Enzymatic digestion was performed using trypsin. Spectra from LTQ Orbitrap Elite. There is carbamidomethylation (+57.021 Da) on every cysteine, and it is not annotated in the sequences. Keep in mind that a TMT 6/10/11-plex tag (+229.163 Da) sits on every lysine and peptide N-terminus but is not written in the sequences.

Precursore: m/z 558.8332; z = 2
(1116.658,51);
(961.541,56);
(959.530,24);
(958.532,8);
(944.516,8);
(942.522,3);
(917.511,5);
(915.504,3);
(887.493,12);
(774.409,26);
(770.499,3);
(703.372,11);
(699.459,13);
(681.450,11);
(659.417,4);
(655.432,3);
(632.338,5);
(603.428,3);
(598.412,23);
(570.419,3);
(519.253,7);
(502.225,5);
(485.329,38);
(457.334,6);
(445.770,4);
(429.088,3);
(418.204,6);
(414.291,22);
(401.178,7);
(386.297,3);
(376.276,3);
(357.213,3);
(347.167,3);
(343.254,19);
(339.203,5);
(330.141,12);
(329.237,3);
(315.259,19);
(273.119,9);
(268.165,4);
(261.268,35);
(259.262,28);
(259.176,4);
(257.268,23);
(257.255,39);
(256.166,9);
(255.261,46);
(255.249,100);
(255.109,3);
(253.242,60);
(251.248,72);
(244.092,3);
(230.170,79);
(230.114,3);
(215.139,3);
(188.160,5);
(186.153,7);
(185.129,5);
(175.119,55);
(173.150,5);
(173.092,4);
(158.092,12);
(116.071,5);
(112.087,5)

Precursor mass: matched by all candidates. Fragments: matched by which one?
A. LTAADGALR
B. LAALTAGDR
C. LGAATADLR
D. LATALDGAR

Final answer: B, LAALTAGDR. Per candidate, the matched b and y ions number 3 for A, 13 for B, 3 for C and 7 for D.

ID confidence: high, 99%
Labelled peaks: imm(R-NH3) at 112.087 | y1-NH3 at 158.092 | y1 at 175.119 | internal-TAG at 230.114 | whole tag at 230.170 | internal-AGD at 244.092 | internal-AAL at 256.166 | y2-NH3 at 273.119 | a1 at 315.259 | y3-NH3 at 330.141 | b1 at 343.254 | y3 at 347.167 | internal-AALT at 357.213 | a2 at 386.297 | y4-NH3 at 401.178 | b2 at 414.291 | y4 at 418.204 | a3 at 457.334 | b3 at 485.329 | y5-NH3 at 502.225 | y5 at 519.253 | a4 at 570.419 | b4 at 598.412 | y6 at 632.338 | b5-H2O at 681.450 | b5 at 699.459 | y7 at 703.372 | b6 at 770.499 | y8 at 774.409 | precursor at 1116.658